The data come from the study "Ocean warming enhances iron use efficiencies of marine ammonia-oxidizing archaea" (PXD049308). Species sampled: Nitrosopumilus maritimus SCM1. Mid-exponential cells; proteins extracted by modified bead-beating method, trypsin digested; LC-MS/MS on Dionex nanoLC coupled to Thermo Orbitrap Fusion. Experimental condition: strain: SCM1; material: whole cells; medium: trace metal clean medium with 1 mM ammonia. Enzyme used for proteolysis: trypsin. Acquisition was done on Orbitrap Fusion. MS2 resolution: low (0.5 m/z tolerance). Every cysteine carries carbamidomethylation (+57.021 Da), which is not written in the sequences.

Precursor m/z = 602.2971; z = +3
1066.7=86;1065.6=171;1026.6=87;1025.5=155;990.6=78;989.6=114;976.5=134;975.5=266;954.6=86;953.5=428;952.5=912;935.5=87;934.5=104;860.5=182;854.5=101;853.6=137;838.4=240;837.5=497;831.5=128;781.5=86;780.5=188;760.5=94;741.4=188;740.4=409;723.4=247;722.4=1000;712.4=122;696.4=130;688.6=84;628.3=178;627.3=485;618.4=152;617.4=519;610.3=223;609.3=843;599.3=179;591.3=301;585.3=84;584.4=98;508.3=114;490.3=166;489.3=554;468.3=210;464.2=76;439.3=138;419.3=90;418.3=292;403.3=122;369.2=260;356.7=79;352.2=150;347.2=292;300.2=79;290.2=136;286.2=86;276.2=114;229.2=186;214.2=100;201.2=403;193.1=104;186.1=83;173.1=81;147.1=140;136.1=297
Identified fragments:
ion	m/z
y1 +K	147.1
y2 +E	276.2
y3 +A	347.2
y4 +A	418.3
y5 +A	489.3
y6 +Q	617.4
y7 +Y	780.5
y8 +G	837.5
y9 +D	952.5
y10 +I	1065.6
b3 +DVH	352.2
b4 +S	439.3
b6 +ST	627.3
b7 +I	740.4
b8 +I	853.6
b10 +DG	1025.5
y6-H2O++	300.2
y9-H2O	934.5
b5-H2O	508.3
b6-H2O	609.3
b7-H2O	722.4
a7	712.4
a6 or y6-H2O	599.3
Imm-Y	136.1
y5 isotope	490.3
b6-H2O isotope	610.3
y6 isotope	618.4
b6 isotope	628.3
b7-H2O isotope	723.4
b7 isotope	741.4
y7 isotope	781.5
y8 isotope	838.4
y9 isotope	953.5
b10 isotope	1026.6
y10 isotope	1066.7
Candidates: {"DVHSSTIIDGYQAAAEK": "secure"}
Mods: none | Formula: C77H121N21O29 | Calculated monoisotopic mass: 1803.8639 Da | Precursor mass error: +3.1 ppm | Share of listed intensity explained: 71% | Backbone bonds with an ion: 13 of 16 | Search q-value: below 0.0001 | Protein match: Thermosome (Nmar_1577, A9A5Z5) | Position in protein: 121-137 | Species: Nitrosopumilus maritimus | Residues whose order the peaks leave open: D1-H3, S5-T6